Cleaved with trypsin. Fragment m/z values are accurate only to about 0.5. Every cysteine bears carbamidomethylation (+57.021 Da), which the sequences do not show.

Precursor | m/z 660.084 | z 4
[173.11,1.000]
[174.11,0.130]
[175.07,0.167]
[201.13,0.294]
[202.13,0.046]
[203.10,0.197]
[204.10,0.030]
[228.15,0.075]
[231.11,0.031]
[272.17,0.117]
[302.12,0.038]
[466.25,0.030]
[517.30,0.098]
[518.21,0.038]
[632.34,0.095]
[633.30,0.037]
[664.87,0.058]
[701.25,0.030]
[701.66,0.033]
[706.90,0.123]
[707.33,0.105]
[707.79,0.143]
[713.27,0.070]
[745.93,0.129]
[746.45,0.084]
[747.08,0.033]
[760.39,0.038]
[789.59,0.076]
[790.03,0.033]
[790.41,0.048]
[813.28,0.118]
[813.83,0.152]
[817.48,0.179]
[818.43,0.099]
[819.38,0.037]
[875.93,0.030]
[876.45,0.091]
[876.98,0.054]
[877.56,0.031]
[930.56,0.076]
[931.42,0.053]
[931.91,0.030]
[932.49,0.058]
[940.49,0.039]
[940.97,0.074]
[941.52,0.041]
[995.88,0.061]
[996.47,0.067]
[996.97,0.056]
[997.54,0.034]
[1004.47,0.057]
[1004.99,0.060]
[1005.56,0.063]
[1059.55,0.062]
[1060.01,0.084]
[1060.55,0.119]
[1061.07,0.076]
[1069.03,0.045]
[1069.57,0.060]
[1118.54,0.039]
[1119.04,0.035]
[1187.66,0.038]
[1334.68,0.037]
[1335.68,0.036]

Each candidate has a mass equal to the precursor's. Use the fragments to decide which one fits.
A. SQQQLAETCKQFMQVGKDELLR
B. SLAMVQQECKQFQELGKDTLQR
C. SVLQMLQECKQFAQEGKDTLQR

B, which is SLAMVQQECKQFQELGKDTLQR. The counts of b and y ions that match are 10 for A, 22 for B and 8 for C.

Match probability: 0.99
Fragment ions: 173.11 is a2; 175.07 is y1; 201.13 is b2; 272.17 is b3; 517.30 is y4; 518.21 is y4 isotope; 632.34 is y5; 633.30 is y5 isotope; 707.79 is b18+++; 745.93 is y18+++; 760.39 is y6; 790.03 is b13++; 813.28 is y20+++; 817.48 is y7; 818.43 is y7 isotope; 875.93 is y14++; 930.56 is y8; 940.49 is y15++; 1004.47 is y16++; 1059.55 is y9; 1060.01 is y17-NH3++ or y17-H2O++; 1187.66 is y10; 1334.68 is y11; 1335.68 is y11 isotope